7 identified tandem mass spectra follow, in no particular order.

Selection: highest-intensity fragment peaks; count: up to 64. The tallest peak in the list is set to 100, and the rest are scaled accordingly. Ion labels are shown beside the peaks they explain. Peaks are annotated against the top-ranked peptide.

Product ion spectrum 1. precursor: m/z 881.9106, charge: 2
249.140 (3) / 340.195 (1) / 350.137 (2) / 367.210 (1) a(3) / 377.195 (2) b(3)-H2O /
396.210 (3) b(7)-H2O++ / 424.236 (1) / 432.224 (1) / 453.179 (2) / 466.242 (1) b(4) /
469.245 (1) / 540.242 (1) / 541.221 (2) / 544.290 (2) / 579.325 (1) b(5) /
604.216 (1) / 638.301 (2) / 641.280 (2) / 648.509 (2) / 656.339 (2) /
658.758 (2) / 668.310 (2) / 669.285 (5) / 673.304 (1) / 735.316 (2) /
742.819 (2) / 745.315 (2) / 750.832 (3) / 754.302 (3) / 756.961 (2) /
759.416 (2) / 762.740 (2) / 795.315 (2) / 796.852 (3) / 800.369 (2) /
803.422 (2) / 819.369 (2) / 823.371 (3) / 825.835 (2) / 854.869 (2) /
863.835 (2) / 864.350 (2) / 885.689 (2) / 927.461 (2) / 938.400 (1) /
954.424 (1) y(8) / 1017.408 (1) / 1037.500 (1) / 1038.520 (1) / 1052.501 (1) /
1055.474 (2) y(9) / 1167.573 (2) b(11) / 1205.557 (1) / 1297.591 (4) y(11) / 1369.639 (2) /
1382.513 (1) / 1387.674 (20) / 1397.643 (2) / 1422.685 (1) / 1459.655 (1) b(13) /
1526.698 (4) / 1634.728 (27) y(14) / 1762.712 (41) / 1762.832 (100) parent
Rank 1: KHEAIETDTAAYEER
Match confidence: fairly high

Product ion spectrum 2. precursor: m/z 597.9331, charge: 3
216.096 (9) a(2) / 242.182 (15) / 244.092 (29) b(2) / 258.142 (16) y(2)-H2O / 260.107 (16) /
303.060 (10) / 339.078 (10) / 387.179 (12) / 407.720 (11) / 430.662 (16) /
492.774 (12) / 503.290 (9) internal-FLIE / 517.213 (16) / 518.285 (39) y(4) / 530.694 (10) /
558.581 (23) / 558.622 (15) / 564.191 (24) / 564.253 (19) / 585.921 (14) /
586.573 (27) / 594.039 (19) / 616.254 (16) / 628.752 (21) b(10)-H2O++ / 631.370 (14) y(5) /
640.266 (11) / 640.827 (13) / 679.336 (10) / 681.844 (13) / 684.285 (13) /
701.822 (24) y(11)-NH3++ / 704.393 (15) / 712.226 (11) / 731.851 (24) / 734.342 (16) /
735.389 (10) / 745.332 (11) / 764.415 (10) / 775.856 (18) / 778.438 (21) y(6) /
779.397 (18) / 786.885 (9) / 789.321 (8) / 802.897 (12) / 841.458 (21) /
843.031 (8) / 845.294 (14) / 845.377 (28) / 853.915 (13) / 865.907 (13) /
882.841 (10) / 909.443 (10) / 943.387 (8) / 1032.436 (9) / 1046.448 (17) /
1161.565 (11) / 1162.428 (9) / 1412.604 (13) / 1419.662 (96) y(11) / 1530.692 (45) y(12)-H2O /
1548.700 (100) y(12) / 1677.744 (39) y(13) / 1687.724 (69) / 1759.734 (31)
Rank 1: NEEC(cam)DHTQFLIEEK
Match confidence: fairly high

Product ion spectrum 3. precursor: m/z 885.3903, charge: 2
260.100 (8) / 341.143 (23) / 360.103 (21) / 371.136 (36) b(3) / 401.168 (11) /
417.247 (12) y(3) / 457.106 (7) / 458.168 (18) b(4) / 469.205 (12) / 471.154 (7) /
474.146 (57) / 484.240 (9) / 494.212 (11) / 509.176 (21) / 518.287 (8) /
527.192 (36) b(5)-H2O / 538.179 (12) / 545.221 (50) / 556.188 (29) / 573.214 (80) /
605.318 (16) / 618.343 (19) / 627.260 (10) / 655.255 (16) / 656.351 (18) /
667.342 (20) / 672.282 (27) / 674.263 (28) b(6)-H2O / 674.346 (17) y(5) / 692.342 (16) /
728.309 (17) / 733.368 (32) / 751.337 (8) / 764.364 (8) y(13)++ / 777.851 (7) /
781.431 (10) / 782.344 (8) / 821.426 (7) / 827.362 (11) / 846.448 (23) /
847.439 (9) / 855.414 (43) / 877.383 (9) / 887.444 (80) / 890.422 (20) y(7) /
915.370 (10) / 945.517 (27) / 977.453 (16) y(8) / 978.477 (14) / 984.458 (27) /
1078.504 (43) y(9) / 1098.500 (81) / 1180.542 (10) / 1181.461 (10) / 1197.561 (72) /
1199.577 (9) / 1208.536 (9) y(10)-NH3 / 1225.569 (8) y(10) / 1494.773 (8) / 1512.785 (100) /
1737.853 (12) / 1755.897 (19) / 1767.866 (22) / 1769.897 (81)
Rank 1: (pyro)-QMQSSFTSSEQELER
Match confidence: high

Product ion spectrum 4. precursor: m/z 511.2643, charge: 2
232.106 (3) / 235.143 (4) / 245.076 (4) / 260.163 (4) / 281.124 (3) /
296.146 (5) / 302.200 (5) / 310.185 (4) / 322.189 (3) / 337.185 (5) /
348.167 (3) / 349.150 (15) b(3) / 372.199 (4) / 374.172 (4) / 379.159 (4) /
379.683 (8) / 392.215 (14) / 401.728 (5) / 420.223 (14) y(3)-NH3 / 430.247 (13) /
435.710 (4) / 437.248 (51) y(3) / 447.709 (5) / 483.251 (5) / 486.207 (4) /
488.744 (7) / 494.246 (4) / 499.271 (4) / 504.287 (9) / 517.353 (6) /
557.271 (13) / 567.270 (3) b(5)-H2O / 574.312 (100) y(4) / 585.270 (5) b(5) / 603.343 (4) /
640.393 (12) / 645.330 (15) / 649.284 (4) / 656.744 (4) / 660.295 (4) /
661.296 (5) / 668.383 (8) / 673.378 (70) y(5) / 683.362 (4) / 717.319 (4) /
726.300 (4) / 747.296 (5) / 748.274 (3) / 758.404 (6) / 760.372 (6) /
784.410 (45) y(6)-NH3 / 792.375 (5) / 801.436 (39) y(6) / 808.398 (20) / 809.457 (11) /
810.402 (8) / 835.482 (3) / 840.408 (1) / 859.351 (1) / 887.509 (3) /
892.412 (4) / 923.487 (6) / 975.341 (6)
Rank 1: GYQVHYVR
Match confidence: high

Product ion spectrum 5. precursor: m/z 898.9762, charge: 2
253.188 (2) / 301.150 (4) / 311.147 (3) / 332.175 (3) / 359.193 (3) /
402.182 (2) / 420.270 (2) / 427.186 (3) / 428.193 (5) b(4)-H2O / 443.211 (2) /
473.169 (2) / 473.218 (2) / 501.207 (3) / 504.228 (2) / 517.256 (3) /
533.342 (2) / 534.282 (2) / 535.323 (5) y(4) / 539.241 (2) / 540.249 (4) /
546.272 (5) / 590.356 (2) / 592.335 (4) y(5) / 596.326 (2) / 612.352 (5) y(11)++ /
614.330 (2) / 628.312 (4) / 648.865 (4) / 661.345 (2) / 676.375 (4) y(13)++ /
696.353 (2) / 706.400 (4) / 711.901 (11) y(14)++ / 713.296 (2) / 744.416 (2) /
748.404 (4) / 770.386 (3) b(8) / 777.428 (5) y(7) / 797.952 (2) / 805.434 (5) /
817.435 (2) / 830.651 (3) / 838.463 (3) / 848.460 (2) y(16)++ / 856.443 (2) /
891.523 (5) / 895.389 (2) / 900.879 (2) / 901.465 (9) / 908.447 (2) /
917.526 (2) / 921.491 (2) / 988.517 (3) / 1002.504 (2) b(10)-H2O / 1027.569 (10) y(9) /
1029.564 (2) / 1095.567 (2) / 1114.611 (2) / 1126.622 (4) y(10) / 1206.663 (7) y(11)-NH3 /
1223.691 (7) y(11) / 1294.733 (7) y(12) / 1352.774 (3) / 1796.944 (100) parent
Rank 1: TSWAGAPVHLGQGQFLK
Match confidence: high

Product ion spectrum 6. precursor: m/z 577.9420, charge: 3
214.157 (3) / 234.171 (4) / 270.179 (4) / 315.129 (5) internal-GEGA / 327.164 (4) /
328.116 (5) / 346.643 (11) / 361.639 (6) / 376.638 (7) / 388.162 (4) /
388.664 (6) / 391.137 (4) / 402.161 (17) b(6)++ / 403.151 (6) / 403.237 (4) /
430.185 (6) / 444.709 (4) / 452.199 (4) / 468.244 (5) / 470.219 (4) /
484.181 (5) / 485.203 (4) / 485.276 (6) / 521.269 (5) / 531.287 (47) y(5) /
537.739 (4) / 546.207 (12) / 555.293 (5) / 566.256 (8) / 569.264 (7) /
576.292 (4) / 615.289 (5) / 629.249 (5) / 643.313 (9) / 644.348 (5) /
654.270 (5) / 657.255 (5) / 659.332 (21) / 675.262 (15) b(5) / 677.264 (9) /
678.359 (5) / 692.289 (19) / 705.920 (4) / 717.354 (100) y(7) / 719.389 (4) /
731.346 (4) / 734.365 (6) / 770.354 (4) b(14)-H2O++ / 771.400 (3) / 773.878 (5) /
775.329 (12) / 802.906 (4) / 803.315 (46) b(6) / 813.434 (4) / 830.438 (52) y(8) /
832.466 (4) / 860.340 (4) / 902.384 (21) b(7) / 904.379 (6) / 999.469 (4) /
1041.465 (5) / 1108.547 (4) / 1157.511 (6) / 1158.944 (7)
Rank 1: FTHC(cam)EQVLGEGALDR
Match confidence: high

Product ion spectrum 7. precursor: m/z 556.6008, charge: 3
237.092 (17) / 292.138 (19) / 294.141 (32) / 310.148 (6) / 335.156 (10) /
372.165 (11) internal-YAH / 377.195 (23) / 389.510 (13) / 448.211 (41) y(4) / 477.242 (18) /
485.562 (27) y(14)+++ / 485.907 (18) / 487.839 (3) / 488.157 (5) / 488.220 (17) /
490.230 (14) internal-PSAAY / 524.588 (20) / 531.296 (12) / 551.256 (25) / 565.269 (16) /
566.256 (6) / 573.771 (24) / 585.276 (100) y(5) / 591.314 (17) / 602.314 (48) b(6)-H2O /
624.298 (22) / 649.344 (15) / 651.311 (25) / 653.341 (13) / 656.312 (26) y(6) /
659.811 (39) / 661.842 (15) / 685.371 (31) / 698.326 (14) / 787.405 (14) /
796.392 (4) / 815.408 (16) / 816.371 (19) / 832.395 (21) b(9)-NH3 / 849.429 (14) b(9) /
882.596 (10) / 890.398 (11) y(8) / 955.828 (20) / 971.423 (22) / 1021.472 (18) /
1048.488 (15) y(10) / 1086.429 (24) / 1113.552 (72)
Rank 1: VNHATPSAAYAHSADR
Match confidence: fairly high

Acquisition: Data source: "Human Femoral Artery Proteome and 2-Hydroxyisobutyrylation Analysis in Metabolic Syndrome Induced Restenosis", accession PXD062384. The sample is from Homo sapiens. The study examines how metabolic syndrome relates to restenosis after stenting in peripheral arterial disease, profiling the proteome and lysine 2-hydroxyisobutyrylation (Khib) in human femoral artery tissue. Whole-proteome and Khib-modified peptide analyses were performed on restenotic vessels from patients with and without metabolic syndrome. The peptides come from proteins digested with trypsin. Tandem mass spectra were obtained on timsTOF Pro. Multiply charged fragments may be listed at their singly charged m/z, since the data were charge-deconvoluted.